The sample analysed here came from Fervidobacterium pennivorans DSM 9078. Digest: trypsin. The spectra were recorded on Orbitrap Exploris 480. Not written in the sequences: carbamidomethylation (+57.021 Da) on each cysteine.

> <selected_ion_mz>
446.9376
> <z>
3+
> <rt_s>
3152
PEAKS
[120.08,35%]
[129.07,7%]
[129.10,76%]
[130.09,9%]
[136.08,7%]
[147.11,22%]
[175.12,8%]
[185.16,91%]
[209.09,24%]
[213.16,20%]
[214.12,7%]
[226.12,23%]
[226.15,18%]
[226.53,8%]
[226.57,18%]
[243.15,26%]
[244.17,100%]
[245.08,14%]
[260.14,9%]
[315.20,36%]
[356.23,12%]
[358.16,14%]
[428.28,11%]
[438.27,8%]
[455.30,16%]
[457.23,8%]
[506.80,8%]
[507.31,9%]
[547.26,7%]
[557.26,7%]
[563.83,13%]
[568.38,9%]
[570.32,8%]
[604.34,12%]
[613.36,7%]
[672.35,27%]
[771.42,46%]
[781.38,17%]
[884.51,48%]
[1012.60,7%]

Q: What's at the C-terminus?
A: Lysine, written K.

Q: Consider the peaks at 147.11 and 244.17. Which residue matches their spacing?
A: Peak-to-peak difference 97.06; matches proline (P), residue mass 97.05.

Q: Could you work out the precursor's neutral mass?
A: 1337.791 Da, where the mass equals 3 times (m/z − 1.00728).

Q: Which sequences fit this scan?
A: LVNKLVDEIAPK (near certain, 99%)

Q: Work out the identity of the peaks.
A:
147.11,y1
244.17,y2
315.20,y3
428.28,y4
672.35,y6
771.42,y7
884.51,y8
1012.60,y9
506.80,y9(2+)
563.83,y10(2+)
613.36,y11(2+)
213.16,b2
455.30,b4
568.38,b5
129.10,y1-H2O
130.09,y1-NH3
226.15,y2-H2O
438.27,b4-NH3
185.16,a2
214.12,internal VN
243.15,internal NK
245.08,internal DE
356.23,internal NKL
358.16,internal DEI
457.23,internal LVDE
507.31,y9(2+) isotope

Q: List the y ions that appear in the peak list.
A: y1, y2, y3, y4, y6, y7, y8, y9, y10 and y11.

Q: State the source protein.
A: Large ribosomal subunit protein bL17 (rplQ, H9UD68), residues 85 to 96.